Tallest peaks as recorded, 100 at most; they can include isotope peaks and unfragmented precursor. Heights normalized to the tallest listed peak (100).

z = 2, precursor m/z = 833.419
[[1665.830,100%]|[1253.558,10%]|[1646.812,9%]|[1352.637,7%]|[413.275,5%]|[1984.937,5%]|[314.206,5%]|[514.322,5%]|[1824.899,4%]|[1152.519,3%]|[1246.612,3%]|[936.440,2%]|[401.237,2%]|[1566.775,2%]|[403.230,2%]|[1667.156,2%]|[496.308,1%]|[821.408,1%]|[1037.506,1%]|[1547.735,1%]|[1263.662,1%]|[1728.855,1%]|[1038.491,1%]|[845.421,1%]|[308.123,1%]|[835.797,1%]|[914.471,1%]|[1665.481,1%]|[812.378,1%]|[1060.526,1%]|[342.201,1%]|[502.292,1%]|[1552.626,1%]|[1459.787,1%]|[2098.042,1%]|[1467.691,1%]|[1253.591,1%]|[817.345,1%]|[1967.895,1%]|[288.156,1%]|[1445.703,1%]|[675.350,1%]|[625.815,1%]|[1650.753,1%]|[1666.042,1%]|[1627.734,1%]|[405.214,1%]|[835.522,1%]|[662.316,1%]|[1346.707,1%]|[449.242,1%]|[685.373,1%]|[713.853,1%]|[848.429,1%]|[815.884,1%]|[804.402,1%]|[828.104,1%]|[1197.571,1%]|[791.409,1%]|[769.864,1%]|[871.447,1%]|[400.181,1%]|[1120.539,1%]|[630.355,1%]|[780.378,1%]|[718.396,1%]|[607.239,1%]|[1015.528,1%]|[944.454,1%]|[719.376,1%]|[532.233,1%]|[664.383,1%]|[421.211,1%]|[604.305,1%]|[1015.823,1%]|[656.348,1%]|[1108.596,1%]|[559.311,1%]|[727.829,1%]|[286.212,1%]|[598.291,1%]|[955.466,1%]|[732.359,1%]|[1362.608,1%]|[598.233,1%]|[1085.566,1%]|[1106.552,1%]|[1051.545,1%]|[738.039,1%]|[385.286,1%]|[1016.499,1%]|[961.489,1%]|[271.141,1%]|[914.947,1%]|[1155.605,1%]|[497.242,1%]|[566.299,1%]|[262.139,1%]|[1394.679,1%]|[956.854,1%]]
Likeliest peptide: VK(+86.04)VTDTDFDGVEVR
ID confidence: 0.90
Explained intensity: 71% | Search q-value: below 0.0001 | Precursor neutral mass: 1664.823 Da | Residues the ladder does not order: F8-D9, E12-R14
Marked peaks:
* 286.212 = a2
* 314.206 = b2
* 385.286 = a3
* 403.230 = y3
* 413.275 = b3
* 496.308 = b4-H2O
* 502.292 = y4
* 514.322 = b4
* 559.311 = y5
* 804.402 = y7-NH3
* 821.408 = y7
* 845.421 = b7
* 936.440 = y8
* 1037.506 = y9
* 1152.519 = y10
* 1253.558 = y11
* 1352.637 = y12
* 1566.775 = y13
* 1665.830 = precursor

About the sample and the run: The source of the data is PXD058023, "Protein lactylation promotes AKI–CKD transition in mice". The sample was taken from Mus musculus. Sample conditions: material: kidney. Protease used: trypsin. Mass spectrometer used: timsTOF Pro. Fragment m/z values are singly charged equivalents where a charge could be assigned, and as recorded otherwise.